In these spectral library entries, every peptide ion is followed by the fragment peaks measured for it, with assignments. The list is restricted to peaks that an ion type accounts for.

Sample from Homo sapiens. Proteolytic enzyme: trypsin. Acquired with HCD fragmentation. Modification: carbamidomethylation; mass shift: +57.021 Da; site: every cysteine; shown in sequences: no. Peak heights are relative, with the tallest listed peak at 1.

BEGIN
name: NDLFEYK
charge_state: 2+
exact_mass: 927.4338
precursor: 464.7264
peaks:
* 120.082 ... 0.13 <Imm-F>
* 129.103 ... 0.13 <y1-H2O+>
* 130.087 ... 0.06 <y1-NH3+>
* 136.077 ... 0.04 <Imm-Y>
* 147.113 ... 0.17 <y1+>
* 202.083 ... 0.25 <a2+>
* 212.067 ... 0.05 <b2-H2O+>
* 213.052 ... 0.05 <b2-NH3+>
* 230.078 ... 0.59 <b2+>
* 261.161 ... 0.03 <int. LF>
* 277.119 ... 0.08 <int. FE>
* 292.168 ... 0.03 <y2-H2O+>
* 310.177 ... 0.51 <y2+>
* 325.152 ... 0.03 <b3-H2O+>
* 326.134 ... 0.06 <b3-NH3+>
* 343.162 ... 0.28 <b3+>
* 350.190 ... 0.03 <y5++>
* 390.203 ... 0.04 <int. LFE>
* 421.211 ... 0.15 <y3-H2O+>
* 439.222 ... 0.22 <y3+>
* 455.716 ... 0.04 <precursor-H2O++>
* 456.218 ... 0.10 <precursor-NH3++>
* 586.290 ... 1.00 <y4+>
* 699.374 ... 0.67 <y5+>
* 814.401 ... 0.24 <y6+>
END
Reliability: 0.99